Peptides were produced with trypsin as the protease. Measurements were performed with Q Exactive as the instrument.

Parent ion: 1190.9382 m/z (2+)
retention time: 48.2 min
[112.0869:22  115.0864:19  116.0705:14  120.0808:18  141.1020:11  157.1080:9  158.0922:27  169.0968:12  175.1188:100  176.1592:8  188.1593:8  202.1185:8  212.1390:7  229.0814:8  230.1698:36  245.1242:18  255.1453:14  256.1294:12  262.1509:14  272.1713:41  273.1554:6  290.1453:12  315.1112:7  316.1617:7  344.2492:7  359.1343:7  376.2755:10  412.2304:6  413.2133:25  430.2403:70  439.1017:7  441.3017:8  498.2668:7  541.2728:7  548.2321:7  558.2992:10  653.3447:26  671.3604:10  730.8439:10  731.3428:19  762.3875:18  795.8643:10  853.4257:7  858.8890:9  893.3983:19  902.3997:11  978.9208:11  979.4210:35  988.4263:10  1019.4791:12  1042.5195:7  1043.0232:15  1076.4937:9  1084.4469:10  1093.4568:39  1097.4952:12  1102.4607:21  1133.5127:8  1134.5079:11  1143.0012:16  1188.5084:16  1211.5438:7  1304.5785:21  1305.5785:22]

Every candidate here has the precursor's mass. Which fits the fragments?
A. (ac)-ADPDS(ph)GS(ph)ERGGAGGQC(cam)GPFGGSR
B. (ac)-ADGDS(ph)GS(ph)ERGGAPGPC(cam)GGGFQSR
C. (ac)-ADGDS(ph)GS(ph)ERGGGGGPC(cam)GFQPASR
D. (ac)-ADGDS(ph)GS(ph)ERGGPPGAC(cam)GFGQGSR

Select C ((ac)-ADGDS(ph)GS(ph)ERGGGGGPC(cam)GFQPASR).

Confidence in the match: 99%
Assignments: y1+ 175.1188 | y4+ 430.2403 | y1-NH3+ 158.0922 | y4-NH3+ 413.2133 | y14+ M+1 1305.5785 | Imm-R-NH3 112.0869 | y14+ 1304.5785 | y7+ 762.3875 | Imm-F 120.0808 | y2-NH3+ 245.1242 | y2+ 262.1509 | y9+ 1019.4791 | internal PAS 256.1294 | y11+ M+1 1134.5079 | y15++ 730.8439 | y5+ 558.2992 | y1-H2O+ 157.1080 | y10+ 1076.4937 | y11+ 1133.5127 | b2+ 229.0814 | internal GPC(cam) 315.1112 | y5-NH3+ 541.2728 | y3-NH3+ 316.1617 | y4-H2O+ 412.2304